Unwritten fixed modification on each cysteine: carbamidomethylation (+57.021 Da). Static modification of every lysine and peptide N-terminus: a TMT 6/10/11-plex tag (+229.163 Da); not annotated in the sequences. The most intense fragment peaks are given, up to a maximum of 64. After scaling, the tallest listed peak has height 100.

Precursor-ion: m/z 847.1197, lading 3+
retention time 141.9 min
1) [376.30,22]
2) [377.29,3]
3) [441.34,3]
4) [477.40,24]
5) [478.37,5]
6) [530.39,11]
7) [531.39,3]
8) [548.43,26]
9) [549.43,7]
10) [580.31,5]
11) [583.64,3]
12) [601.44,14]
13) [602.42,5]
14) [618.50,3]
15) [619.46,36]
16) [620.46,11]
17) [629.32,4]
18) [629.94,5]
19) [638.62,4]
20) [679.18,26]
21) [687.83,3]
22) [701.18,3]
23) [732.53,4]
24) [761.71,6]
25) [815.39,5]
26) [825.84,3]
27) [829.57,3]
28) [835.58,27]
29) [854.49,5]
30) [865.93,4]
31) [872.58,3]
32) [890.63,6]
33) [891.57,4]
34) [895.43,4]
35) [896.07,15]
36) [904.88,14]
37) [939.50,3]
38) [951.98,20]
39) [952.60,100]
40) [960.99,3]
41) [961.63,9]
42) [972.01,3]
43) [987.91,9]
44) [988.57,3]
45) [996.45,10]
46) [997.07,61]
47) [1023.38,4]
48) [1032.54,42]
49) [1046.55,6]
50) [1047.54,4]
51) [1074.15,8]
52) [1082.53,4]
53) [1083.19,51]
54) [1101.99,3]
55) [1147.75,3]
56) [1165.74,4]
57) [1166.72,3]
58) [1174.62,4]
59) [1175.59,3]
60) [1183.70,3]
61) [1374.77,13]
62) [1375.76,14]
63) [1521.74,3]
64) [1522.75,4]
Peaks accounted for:
376.30,y1 +K
477.40,y2 +T
548.43,y3 +A
619.46,y4 +A
732.53,y5 +L
890.63,y7 +GT
1165.74,y9 +FQ
1046.55,b8
1174.62,b9 +Q
638.62,b10++ +T
1374.77,b11 +V
687.83,b11++
1521.74,b12 +F
904.88,b15++ +QGT
960.99,b16++ +L
996.45,b17++ +A
1082.53,b19++ +AT
530.39,y3-H2O
601.44,y4-H2O
872.58,y7-H2O
1147.75,y9-H2O
629.32,b10-H2O++
679.18,b11-H2O++
951.98,b16-H2O++
377.29,y1 13C
478.37,y2 13C
549.43,y3 13C
620.46,y4 13C
891.57,y7 13C
1047.54,b8 13C
1166.72,y9 13C
1175.59,b9 13C
1375.76,b11 13C
First choice: DETGNNSVQTVFQGTLAATK
How sure: very strong
Chemical formula: C103[13C]8H181N27[15N]2O38; Calculated mass: 2538.3331 Da; Mass error: +1.6 ppm; Intensity explained: 44%; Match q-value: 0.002

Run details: The material is from Homo sapiens. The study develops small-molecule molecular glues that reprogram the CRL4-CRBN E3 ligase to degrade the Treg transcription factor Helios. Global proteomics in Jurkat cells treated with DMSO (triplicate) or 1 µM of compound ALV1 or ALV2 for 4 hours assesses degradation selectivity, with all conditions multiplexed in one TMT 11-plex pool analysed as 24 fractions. Experimental condition: run type: fraction series; strain: Jurkat; material: cells; health: T-cell acute lymphoblastic leukemia cell line; time: 4 hours; tmt channels: vehicle (DMSO) x3, ALV1 1 µM, ALV2 1 µM; fraction: 24. enzyme=trypsin. Precursors were fragmented using CID; instrument: Orbitrap Fusion Lumos. Fragment masses are of low resolution, good to about 0.5 m/z.